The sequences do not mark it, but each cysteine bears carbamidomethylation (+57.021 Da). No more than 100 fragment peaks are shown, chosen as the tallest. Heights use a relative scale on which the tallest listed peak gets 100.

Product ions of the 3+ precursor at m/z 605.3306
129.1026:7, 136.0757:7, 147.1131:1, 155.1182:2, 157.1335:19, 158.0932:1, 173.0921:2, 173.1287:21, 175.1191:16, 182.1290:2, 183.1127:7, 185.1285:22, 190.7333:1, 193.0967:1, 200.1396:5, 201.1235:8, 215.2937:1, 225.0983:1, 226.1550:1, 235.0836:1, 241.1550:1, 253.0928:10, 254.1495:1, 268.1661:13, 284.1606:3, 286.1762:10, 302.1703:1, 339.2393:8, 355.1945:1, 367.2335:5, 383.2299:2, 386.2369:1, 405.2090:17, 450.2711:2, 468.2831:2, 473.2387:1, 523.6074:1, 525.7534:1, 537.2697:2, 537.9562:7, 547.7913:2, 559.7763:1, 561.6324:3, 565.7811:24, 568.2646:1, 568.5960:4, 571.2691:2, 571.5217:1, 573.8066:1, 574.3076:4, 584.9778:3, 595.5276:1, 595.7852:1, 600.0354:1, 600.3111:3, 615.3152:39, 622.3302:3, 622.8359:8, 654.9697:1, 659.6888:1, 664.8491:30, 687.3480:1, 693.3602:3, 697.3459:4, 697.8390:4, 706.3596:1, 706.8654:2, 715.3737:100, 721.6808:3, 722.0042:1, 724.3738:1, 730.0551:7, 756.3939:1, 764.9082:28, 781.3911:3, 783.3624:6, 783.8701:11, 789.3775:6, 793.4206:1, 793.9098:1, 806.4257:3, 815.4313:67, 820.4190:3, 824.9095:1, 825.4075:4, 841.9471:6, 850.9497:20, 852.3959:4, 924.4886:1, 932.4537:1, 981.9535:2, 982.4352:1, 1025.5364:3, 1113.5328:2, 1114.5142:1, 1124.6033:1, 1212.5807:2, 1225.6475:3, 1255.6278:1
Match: LATVTVVGQRPATDTER
How sure: confident, 99%
Runners-up: nothing close
PTMs: none
Molecular formula: C76H132N24O27
Calculated mass: 1812.9694 Da
Bond coverage: 12 of 16
Precursor neutral mass: 1812.970 Da
Ions assigned: 157.1335 = a2+, 158.0932 = y1-NH3+, 173.0921 = int(AT), 173.1287 = int(TV-CO), 175.1191 = y1+, 183.1127 = int(TV-H2O), 185.1285 = b2+, 201.1235 = int(TV), 268.1661 = b3-H2O+, 284.1606 = int(TVT-H2O), 286.1762 = b3+, 302.1703 = int(TVT), 367.2335 = b4-H2O+, 405.2090 = y3+, 468.2831 = b5-H2O+, 473.2387 = y8++, 537.2697 = y9++, 565.7811 = y10++, 615.3152 = y11++, 664.8491 = y12++, 706.8654 = y13-NH3++, 715.3737 = y13++, 756.3939 = y14-NH3++, 764.9082 = y14++, 789.3775 = y7+, 806.4257 = y15-H2O++, 815.4313 = y15++, 841.9471 = y16-H2O++, 850.9497 = y16++, 1113.5328 = y10-NH3+

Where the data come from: Origin (species): Frankia alni. Recorded for this sample: strain: ACN14a. Peptides were produced with trypsin as the protease. The experiment used Q Exactive HF as its mass spectrometer.